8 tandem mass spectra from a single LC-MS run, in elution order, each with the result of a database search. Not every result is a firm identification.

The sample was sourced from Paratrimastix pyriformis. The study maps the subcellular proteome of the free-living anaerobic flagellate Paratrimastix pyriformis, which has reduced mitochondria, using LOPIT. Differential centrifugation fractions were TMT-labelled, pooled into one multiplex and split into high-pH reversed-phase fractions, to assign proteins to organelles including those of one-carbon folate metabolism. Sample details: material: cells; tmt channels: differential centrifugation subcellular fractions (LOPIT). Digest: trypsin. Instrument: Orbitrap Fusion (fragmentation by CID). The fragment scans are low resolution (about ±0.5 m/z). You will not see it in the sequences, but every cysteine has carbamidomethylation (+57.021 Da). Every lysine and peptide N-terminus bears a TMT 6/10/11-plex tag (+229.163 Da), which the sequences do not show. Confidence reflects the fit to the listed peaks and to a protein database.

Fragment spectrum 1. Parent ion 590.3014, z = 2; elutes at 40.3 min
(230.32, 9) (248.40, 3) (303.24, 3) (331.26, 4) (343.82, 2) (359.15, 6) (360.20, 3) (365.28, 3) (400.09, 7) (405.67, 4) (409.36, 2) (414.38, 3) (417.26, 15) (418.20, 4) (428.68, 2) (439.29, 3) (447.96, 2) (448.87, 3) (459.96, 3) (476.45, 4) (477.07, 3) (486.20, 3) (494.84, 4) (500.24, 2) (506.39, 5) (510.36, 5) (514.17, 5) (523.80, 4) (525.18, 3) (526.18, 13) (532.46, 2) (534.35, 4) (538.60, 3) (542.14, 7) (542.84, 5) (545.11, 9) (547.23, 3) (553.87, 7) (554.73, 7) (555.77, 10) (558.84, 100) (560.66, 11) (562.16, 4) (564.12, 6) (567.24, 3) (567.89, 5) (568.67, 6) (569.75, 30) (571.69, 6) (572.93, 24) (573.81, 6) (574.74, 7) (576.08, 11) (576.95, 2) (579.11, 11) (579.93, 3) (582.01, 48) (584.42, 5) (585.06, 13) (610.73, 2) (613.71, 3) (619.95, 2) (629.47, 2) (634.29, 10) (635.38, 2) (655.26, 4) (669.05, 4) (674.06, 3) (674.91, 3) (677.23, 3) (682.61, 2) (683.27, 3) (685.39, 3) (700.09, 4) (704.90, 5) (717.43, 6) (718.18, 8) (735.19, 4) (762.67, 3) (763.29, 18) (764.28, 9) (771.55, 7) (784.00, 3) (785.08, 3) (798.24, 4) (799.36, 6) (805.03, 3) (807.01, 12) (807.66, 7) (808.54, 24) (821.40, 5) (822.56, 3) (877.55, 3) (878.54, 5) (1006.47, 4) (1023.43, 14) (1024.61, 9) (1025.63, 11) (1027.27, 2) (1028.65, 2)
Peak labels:
303.24	y2
331.26	a1
359.15	b1
417.26	y3
418.20	y3 13C
506.39	b2
634.29	b3
635.38	b3 13C
763.29	b4
764.28	b4 13C
821.40	y6
822.56	y6 13C
Best candidate: EFQENQR (30%)

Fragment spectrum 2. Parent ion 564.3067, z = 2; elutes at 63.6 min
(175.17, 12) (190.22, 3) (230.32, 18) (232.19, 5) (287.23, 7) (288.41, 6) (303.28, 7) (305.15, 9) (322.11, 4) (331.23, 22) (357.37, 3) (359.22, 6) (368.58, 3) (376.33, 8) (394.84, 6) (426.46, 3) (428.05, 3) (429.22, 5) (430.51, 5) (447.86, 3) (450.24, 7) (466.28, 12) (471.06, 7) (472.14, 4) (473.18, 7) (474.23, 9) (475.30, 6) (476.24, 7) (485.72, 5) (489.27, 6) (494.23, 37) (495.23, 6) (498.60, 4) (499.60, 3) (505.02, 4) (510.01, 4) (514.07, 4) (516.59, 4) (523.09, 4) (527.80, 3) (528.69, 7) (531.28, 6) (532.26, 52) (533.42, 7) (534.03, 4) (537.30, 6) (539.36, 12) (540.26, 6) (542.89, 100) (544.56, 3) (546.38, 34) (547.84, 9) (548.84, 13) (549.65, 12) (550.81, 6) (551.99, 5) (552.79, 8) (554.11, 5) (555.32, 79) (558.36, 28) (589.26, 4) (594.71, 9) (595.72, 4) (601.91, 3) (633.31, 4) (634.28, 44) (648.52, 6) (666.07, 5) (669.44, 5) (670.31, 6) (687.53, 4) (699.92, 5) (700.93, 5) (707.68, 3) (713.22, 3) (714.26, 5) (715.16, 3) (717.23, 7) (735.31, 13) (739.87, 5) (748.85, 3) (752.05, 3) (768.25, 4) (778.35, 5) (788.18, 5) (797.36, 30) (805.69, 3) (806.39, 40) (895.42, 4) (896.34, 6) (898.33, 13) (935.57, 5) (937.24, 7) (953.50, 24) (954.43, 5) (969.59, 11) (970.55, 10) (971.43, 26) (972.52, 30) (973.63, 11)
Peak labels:
175.17	y1
303.28	a1
305.15	y2-NH3
322.11	y2
331.23	b1
466.28	a2
476.24	b2-H2O
494.23	b2
495.23	b2 13C
537.30	y5
555.32	precursor-H2O^2
634.28	y6
735.31	b5
797.36	y7
806.39	b6
953.50	b7
954.43	b7 13C
Best candidate: TYPGSAFR (95%)
Modified residues: only the fixed ones
Formula: C49[13C]4H79N12[15N]O14
Calculated monoisotopic mass: 1126.5974 Da
Organism: Paratrimastix pyriformis
Order not shown by the fragments: G4-S5

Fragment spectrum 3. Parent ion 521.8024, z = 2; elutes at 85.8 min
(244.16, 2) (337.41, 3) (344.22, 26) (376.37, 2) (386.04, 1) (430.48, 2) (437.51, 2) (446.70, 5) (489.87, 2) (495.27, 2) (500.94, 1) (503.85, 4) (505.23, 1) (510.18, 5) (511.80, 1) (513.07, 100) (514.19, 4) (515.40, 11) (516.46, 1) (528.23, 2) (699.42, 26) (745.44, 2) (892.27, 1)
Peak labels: nothing assigned
Best candidate: no reliable match

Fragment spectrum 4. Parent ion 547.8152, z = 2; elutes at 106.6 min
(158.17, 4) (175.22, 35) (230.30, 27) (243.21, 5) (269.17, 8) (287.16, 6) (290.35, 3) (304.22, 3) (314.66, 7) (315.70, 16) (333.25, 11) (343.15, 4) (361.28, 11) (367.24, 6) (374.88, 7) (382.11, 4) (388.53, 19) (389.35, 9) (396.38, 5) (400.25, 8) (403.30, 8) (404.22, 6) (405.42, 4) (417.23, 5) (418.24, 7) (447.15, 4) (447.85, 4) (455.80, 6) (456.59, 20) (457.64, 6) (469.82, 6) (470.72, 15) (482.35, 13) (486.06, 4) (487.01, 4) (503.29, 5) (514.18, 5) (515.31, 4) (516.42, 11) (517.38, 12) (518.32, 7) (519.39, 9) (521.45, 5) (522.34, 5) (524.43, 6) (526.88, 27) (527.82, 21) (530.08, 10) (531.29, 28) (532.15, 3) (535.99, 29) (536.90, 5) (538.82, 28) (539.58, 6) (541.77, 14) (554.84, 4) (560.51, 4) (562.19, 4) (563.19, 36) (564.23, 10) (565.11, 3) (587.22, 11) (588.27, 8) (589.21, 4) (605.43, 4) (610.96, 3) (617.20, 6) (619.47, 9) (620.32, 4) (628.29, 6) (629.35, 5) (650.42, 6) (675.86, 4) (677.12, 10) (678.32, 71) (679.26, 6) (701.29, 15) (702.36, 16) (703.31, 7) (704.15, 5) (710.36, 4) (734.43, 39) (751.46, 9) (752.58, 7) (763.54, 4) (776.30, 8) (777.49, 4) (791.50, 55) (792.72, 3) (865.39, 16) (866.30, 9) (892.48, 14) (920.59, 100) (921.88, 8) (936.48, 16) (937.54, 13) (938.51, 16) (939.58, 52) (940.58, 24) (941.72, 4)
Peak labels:
158.17	y1-NH3
175.22	y1
287.16	y2-NH3
304.22	y2
333.25	a1
361.28	b1
417.23	y3
418.24	b2
503.29	a3
531.29	b3
532.15	b3 13C
538.82	precursor-H2O^2
678.32	b4
679.26	b4 13C
734.43	y6
791.50	b5
920.59	b6
Best candidate: MGLFLER (85%)
Modified residues: only the fixed ones
Formula: C47[13C]4H84N11[15N]O12S
Calculated monoisotopic mass: 1093.6157 Da
Organism: Paratrimastix pyriformis
Order not shown by the fragments: none

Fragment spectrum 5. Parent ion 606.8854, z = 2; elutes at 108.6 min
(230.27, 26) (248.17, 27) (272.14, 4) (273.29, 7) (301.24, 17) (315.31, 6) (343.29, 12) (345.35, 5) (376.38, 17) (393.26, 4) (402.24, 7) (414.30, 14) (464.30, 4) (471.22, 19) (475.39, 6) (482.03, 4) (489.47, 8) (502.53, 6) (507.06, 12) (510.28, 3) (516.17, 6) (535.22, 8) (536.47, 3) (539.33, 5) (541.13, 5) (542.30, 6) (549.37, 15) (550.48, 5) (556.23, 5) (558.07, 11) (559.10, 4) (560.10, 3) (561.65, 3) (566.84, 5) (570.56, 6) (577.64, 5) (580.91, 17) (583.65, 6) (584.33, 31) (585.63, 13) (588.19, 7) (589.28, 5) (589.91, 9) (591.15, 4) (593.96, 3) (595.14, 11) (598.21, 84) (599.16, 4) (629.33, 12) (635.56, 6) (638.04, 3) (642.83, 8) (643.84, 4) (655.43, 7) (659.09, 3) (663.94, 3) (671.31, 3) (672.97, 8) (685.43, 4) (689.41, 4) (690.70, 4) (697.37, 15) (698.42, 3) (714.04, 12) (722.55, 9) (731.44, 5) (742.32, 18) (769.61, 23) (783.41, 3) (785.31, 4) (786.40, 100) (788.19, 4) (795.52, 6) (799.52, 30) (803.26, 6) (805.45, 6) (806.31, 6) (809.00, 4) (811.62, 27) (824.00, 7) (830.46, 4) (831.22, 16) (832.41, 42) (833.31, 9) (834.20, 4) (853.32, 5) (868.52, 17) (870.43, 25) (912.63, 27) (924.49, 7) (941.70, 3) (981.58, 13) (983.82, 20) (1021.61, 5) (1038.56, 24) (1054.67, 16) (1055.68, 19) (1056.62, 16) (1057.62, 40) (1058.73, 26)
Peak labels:
343.29	b1
471.22	b2
542.30	b3
598.21	precursor-H2O^2
655.43	b4
671.31	y6
742.32	y7
868.52	b6
870.43	y8
981.58	b7
1021.61	b8-NH3
1038.56	b8
Best candidate: LQALNVLGR (95%)
Modified residues: only the fixed ones
Formula: C51[13C]4H98N15[15N]O14
Calculated monoisotopic mass: 1211.7553 Da
Organism: Paratrimastix pyriformis
Order not shown by the fragments: N5-V6

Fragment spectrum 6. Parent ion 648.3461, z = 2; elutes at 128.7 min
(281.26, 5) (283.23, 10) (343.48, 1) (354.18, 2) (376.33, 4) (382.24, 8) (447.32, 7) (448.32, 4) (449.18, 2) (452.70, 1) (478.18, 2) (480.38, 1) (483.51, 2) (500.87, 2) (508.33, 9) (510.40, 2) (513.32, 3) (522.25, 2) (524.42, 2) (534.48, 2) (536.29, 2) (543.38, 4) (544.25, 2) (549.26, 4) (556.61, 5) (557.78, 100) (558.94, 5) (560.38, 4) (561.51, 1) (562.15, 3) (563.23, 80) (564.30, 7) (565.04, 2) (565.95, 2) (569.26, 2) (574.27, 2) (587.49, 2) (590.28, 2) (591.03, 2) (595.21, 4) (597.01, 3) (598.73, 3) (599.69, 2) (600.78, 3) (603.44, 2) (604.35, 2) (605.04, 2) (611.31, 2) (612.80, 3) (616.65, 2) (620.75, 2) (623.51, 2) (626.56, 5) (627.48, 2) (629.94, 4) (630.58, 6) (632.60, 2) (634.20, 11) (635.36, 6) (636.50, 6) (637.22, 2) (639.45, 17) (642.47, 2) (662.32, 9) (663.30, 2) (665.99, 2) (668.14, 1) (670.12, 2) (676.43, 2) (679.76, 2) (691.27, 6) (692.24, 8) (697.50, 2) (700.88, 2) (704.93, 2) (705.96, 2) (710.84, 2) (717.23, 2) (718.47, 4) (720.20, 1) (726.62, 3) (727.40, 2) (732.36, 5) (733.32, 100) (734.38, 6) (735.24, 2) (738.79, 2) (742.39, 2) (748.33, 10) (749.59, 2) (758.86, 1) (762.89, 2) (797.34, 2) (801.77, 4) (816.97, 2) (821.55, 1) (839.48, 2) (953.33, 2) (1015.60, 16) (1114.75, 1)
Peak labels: nothing assigned
Best candidate: unassigned

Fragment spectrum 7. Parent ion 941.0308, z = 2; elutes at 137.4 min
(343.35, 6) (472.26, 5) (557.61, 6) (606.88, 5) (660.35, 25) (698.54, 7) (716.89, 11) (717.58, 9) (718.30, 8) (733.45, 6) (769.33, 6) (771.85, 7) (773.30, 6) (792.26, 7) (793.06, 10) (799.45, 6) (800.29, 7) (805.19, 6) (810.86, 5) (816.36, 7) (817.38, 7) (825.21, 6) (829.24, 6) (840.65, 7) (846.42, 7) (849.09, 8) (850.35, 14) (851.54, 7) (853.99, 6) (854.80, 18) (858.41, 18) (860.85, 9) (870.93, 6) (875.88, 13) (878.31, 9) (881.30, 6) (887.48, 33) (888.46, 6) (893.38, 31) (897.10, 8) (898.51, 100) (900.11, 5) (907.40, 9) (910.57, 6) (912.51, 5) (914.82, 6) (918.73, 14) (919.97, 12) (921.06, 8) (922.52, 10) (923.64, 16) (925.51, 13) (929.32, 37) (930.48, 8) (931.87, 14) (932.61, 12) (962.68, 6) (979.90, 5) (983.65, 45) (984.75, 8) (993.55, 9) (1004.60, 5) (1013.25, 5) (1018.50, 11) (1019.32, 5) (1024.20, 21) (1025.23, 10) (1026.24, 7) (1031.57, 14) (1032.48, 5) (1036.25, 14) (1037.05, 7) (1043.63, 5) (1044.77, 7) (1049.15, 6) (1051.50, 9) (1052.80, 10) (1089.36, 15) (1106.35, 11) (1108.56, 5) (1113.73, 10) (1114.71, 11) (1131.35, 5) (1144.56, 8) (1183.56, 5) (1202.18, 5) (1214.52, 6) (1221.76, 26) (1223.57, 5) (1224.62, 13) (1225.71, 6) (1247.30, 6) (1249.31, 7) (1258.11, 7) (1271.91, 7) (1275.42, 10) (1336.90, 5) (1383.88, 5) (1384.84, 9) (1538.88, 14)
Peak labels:
343.35	b1
472.26	b2
698.54	b4
840.65	a6
898.51	y8
931.87	precursor-H2O^2
983.65	b7
984.75	b7 13C
1183.56	y11
1538.88	y14
Best candidate: IELIAVDPPELDTAR (55%)

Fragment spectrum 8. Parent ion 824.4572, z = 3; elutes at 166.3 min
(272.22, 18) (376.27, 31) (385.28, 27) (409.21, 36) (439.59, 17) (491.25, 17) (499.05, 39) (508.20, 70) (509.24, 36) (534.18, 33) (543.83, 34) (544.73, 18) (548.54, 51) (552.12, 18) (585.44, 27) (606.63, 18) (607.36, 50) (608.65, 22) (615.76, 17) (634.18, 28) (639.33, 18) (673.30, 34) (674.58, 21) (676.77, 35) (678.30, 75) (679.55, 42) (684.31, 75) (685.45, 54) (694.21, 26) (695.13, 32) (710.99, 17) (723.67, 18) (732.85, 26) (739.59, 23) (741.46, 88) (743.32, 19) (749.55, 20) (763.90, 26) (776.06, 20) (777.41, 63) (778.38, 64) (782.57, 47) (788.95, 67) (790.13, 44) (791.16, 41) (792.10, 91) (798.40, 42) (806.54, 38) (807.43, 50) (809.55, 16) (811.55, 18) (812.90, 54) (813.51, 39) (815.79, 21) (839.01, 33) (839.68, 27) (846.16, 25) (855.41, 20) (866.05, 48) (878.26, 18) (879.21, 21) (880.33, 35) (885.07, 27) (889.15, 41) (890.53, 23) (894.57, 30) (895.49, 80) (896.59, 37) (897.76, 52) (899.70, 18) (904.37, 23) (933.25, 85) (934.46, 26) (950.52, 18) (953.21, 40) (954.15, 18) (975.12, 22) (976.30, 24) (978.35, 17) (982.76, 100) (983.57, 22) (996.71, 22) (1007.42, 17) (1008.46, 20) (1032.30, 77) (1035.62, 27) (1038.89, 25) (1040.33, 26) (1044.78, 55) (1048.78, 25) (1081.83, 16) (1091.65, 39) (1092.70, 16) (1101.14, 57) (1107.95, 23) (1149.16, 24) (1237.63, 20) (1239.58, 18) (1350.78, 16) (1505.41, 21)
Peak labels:
409.21	y3
491.25	y4-NH3
508.20	y4
585.44	b3
607.36	y5
634.18	b10^2
678.30	y6
684.31	b4
741.46	b5
777.41	y7
782.57	b13-H2O^2
788.95	y14^2
839.01	b14-H2O^2
866.05	y16^2
890.53	y8
894.57	y17^2
895.49	b7
896.59	b7 13C
897.76	b15^2
933.25	b16^2
982.76	b17^2
1008.46	y19^2
1032.30	b18^2
1091.65	y10
1092.70	y10 13C
1149.16	b20^2
Best candidate: LLEVGPGPDCLNSLVAVVYAR (99%)
Modified residues: only the fixed ones
Formula: C108[13C]4H184N27[15N]O32S
Calculated monoisotopic mass: 2470.3457 Da
Organism: Paratrimastix pyriformis
Order not shown by the fragments: L1-L2, P6-G7, P8-C10, N12-S13, Y19-A20